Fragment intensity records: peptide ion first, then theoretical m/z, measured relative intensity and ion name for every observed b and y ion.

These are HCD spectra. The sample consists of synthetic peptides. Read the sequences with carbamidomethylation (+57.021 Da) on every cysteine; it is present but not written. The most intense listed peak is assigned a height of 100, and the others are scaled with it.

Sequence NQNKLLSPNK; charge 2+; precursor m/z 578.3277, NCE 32
(147.113,27.0) [y1]
(243.109,56.0) [b2]
(261.156,23.0) [y2]
(357.152,16.0) [b3]
(358.208,100.0) [y3]
(399.727,1.0) [b7^2]
(400.255,2.0) [y7^2]
(445.241,89.0) [y4]
(448.253,2.0) [b8^2]
(457.277,10.0) [y8^2]
(485.247,10.0) [b4]
(521.306,15.0) [y9^2]
(558.325,39.0) [y5]
(598.331,26.0) [b5]
(671.409,53.0) [y6]
(711.415,25.0) [b6]
(798.447,25.0) [b7]
(799.504,26.0) [y7]
(913.547,64.0) [y8]
(1009.543,5.0) [b9]
(1041.605,2.0) [y9]

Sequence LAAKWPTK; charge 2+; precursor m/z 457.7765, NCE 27
(147.113,27.0) [y1]
(185.128,56.0) [b2]
(248.160,6.0) [y2]
(256.166,6.0) [b3]
(330.197,4.0) [y5^2]
(334.200,2.0) [b6^2]
(345.213,35.0) [y3]
(365.716,43.0) [y6^2]
(384.261,7.0) [b4]
(401.235,82.0) [y7^2]
(531.293,37.0) [y4]
(570.340,12.0) [b5]
(659.388,20.0) [y5]
(667.393,3.0) [b6]
(730.425,100.0) [y6]
(768.440,10.0) [b7]
(801.462,46.0) [y7]

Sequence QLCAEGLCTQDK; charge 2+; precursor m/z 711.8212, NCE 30
(147.113,7.0) [y1]
(242.150,21.0) [b2]
(262.140,15.0) [y2]
(390.198,10.0) [y3]
(402.181,15.0) [b3]
(473.218,4.0) [b4]
(491.246,29.0) [y4]
(591.250,8.0) [y10^2]
(651.277,44.0) [y5]
(764.361,16.0) [y6]
(772.366,2.0) [b7]
(821.382,100.0) [y7]
(932.396,15.0) [b8]
(950.425,58.0) [y8]
(1021.462,61.0) [y9]
(1181.493,79.0) [y10]
(1294.577,6.0) [y11]

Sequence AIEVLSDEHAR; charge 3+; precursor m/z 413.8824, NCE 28
(175.119,7.0) [y1]
(185.128,33.0) [b2]
(192.111,2.0) [y3^2]
(246.156,10.0) [y2]
(256.632,4.0) [y4^2]
(314.146,4.0) [y5^2]
(314.171,5.0) [b3]
(357.662,40.0) [y6^2]
(383.215,14.0) [y3]
(413.239,3.0) [b4]
(414.204,55.0) [y7^2]
(463.738,14.0) [y8^2]
(512.258,21.0) [y4]
(528.259,13.0) [y9^2]
(627.284,28.0) [y5]
(714.317,100.0) [y6]
(827.401,64.0) [y7]
(926.469,3.0) [y8]